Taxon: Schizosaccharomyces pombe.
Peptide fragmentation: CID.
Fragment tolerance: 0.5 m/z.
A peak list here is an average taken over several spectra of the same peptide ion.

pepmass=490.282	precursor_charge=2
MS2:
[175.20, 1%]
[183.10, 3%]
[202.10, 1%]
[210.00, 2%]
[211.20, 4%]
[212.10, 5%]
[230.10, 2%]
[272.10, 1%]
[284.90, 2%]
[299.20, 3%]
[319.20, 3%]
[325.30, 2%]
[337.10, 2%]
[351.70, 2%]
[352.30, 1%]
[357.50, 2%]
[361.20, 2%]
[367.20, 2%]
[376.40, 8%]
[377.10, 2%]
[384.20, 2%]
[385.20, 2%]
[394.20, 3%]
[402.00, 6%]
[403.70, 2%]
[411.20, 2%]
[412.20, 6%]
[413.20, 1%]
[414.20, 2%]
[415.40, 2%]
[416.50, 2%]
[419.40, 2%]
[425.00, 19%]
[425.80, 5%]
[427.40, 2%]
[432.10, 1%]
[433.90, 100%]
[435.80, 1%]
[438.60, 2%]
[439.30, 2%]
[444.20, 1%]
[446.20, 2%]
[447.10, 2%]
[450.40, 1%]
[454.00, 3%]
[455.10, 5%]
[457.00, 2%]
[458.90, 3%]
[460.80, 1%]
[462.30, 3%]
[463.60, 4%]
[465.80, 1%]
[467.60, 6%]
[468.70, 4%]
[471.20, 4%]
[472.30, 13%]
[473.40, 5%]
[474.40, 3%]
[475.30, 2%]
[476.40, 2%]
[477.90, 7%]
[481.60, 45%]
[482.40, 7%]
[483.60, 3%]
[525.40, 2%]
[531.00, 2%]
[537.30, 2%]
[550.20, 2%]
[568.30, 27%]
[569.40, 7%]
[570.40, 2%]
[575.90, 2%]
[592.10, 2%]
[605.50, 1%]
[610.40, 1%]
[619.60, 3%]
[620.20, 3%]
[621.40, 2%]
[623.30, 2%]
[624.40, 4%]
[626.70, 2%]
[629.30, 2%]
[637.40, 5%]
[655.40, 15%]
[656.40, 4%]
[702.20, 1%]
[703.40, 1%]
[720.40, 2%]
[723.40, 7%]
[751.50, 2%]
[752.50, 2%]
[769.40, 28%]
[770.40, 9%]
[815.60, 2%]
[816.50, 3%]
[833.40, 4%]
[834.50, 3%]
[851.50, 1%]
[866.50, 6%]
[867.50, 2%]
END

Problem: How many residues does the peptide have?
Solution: Length: 10 residues.

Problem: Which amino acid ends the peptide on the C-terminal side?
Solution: Residue: lysine (K).

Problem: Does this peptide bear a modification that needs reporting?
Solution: No, none.

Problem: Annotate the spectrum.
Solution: a2 183.10; b2 211.20; b4-H2O 394.20; b4 412.20; b4 iso1 413.20; y9-H2O²⁺ 425.00; y9²⁺ 433.90; y5 471.20; prec-H2O²⁺ 481.60; y6 568.30; y6 iso1 569.40; y7-H2O 637.40; y7 655.40; y7 iso1 656.40; y8-H2O 751.50; y8 769.40; y8 iso1 770.40; b9-NH3 816.50; b9 833.40; b9 iso1 834.50; y9 866.50; y9 iso1 867.50

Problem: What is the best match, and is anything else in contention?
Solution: {"LPNSPGGPLK": "near certain"}

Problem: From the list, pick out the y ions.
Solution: y5, y6, y7, y8 and y9.

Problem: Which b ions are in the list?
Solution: b2, b4 and b9.